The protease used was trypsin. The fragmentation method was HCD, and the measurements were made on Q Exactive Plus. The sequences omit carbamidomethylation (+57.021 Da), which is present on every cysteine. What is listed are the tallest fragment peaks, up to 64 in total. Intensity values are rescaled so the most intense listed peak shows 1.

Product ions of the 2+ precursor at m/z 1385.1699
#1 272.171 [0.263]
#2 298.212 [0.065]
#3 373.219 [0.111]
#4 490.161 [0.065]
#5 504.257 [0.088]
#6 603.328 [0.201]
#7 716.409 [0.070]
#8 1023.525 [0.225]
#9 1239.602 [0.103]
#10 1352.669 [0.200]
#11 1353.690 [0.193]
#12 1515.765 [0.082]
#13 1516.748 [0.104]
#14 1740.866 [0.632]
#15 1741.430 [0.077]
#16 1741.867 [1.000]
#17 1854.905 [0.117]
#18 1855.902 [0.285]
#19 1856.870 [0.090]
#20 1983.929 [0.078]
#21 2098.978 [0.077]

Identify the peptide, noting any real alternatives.
LAIMDQDGANPQYLTDGSYIVMTPR (confidence 99%)

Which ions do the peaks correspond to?
1741.867 [y15 M+1] | 1740.866 [y15] | 272.171 [y2] | 1023.525 [y9] | 603.328 [y5] | 1352.669 [y12] | 1854.905 [y16] | 373.219 [y3] | 1239.602 [y11] | 504.257 [y4] | 1515.765 [y13] | 716.409 [y6] | 298.212 [b3] | 490.161 [internal-MDQD]

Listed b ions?
b3.